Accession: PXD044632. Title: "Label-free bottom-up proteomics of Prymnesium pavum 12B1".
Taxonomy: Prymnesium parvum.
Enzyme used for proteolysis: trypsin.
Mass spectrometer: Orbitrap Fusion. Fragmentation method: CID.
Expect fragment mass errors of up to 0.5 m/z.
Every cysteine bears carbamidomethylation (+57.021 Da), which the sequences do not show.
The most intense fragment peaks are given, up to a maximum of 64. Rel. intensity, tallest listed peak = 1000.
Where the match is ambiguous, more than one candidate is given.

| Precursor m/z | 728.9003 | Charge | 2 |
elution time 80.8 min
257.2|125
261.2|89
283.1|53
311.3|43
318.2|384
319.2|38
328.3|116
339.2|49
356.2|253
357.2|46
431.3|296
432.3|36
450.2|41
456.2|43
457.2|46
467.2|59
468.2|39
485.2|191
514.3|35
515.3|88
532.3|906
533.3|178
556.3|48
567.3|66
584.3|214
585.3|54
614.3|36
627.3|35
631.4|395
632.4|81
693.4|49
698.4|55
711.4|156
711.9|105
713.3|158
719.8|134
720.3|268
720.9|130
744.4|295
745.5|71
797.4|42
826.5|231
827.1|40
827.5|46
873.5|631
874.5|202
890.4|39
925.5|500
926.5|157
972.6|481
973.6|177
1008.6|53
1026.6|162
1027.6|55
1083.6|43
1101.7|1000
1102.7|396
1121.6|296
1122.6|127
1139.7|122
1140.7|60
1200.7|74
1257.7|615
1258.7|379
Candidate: AQGVEVELVTIGNK (prob. 99%)
Neutral mass: 1455.786 Da
Labelled peaks: 257.2 b3, 261.2 y2, 318.2 y3, 328.3 a4, 339.2 b4-NH3, 356.2 b4, 357.2 b4 M+1, 431.3 y4, 432.3 y4 M+1, 457.2 a5, 467.2 b5-H2O, 485.2 b5, 514.3 y5-H2O, 515.3 y5-NH3, 532.3 y5, 533.3 y5 M+1, 556.3 a6, 567.3 b6-NH3, 584.3 b6, 585.3 b6 M+1, 614.3 y6-NH3, 631.4 y6, 632.4 y6 M+1, 693.4 y13^2+, 713.3 b7, 719.8 precursor-H2O^2+, 744.4 y7, 745.5 y7 M+1, 826.5 b8, 873.5 y8, 874.5 y8 M+1, 925.5 b9, 926.5 b9 M+1, 972.6 y9, 973.6 y9 M+1, 1008.6 b10-H2O, 1026.6 b10, 1027.6 b10 M+1, 1083.6 y10-H2O, 1101.7 y10, 1102.7 y10 M+1, 1121.6 b11-H2O, 1122.6 b11-H2O M+1, 1139.7 b11, 1140.7 b11 M+1, 1200.7 y11, 1257.7 y12, 1258.7 y12 M+1